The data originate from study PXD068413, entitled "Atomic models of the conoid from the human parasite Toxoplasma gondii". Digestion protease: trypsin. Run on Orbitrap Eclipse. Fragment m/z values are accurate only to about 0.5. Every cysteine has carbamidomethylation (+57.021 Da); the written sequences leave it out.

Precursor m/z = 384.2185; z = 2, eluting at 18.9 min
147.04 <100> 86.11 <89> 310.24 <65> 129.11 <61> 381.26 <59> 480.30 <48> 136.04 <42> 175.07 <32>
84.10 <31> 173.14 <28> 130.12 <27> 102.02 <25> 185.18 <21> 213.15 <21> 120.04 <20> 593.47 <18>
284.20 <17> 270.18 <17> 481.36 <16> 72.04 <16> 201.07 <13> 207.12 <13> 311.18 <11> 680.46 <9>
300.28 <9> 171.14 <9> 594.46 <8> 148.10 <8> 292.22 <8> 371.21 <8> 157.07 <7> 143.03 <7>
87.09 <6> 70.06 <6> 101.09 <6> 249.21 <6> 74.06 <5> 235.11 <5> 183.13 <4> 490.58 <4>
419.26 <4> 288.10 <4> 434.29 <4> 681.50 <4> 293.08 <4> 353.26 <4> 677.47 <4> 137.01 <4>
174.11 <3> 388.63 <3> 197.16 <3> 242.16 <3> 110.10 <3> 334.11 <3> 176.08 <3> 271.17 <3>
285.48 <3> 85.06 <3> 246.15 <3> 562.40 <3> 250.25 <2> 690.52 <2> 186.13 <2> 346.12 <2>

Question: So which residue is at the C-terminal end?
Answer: K (lysine).

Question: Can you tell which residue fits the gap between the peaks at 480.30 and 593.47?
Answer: They sit 113.17 apart, and that matches leucine or isoleucine (L/I) (residue mass 113.08).

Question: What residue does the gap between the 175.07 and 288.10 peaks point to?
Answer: gap=113.03; residue=leucine or isoleucine (L/I); residue mass=113.08

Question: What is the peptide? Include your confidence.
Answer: SSLVAYK (confident)

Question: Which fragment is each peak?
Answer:
310.24  y2
381.26  y3
480.30  y4
593.47  y5
680.46  y6
175.07  b2
288.10  b3
129.11  y1-H2O
292.22  y2-H2O
157.07  b2-H2O
270.18  b3-H2O
147.04  a2 or y1
72.04  immonium V
86.11  immonium L/I
136.04  immonium Y
481.36  y4 isotope
594.46  y5 isotope
681.50  y6 isotope

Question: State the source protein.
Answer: Uncharacterized protein (TGRH88_045330, A0A7J6K0H0), residues 545 to 551.

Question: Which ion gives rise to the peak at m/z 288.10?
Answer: m/z 288.10 is labelled b3, which refers to the first 3 residues (SSL), charge 1+.